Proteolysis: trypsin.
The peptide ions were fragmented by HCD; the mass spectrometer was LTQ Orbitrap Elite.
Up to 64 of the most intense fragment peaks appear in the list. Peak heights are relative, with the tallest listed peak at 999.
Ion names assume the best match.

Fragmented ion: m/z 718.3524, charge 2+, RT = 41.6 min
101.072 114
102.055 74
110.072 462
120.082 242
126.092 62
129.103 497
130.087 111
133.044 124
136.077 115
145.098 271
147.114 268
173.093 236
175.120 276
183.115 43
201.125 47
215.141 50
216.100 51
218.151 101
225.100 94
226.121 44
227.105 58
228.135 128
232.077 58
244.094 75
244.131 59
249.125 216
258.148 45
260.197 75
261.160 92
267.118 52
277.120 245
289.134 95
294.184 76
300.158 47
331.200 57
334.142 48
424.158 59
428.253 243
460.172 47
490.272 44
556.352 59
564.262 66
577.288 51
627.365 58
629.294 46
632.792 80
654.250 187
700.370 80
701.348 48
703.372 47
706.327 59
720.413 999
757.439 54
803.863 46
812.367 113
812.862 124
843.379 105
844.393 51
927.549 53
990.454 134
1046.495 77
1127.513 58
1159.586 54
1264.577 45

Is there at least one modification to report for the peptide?
Modified: yes (carbamidomethylation on C5).

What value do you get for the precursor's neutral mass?
1434.690 Da, the result of (m/z minus 1.00728) times 2.

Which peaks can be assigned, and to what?
147.114  y1
331.200  y3
428.253  y4
556.352  y5
1046.495  y9
1159.586  y10
277.120  b2
129.103  y1-H2O
130.087  y1-NH3
249.125  a2
102.055  immonium E
120.082  immonium F
133.044  immonium C(cam)

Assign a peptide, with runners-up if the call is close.
FEINC(+57.02)TDKPPSK (prob. 99%)

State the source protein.
Mitochondrial 54S ribosomal protein MRP49 (CAALFM_C702120CA, Q5AH35), residues 114 to 125.

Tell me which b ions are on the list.
b2.

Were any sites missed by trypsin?
Missed cleavages: none.

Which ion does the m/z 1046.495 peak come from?
m/z 1046.495 is identified as y9, representing the last 9 residues (NCTDKPPSK), charge 1+.